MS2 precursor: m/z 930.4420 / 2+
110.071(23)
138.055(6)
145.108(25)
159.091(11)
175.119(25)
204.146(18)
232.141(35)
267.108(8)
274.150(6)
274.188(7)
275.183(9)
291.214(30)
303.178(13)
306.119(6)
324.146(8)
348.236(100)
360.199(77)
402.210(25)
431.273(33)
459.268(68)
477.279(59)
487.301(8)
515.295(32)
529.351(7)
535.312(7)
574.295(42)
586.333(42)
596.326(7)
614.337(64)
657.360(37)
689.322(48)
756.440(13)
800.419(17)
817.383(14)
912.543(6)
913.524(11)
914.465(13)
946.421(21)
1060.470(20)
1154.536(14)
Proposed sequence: (+144.10)-SAGVDDQENWHEGK(+144.10)
Posterior probability: 99%
Alternatives: none
Modifications: an iTRAQ 4-plex tag on the N-terminus and an iTRAQ 4-plex tag on K14
Error: +0.3 ppm
Intensity explained: 77%
Cleavages seen: 13 of 13
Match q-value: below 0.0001
Taxon: Mus musculus
Matched peaks:
110.071(23) [imm H]
138.055(6) [?]
145.108(25) [tag ion]
159.091(11) [imm W]
175.119(25) [?]
204.146(18) [a1]
232.141(35) [b1]
267.108(8) [internal-HE]
274.150(6) [?]
274.188(7) [y1-NH3]
275.183(9) [a2]
291.214(30) [y1]
303.178(13) [b2]
306.119(6) [?]
324.146(8) [internal-WH]
348.236(100) [y2]
360.199(77) [b3]
402.210(25) [?]
431.273(33) [a4]
459.268(68) [b4]
477.279(59) [y3]
487.301(8) [?]
515.295(32) [?]
529.351(7) [?]
535.312(7) [?]
574.295(42) [b5]
586.333(42) [?]
596.326(7) [y4-H2O]
614.337(64) [y4]
657.360(37) [?]
689.322(48) [b6]
756.440(13) [?]
800.419(17) [y5]
817.383(14) [b7]
912.543(6) [?]
913.524(11) [?]
914.465(13) [y6]
946.421(21) [b8]
1060.470(20) [b9]
1154.536(14) [y8-NH3]

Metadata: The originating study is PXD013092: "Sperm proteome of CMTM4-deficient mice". organism=Mus musculus. For digestion, trypsin was used. Acquired on Q Exactive.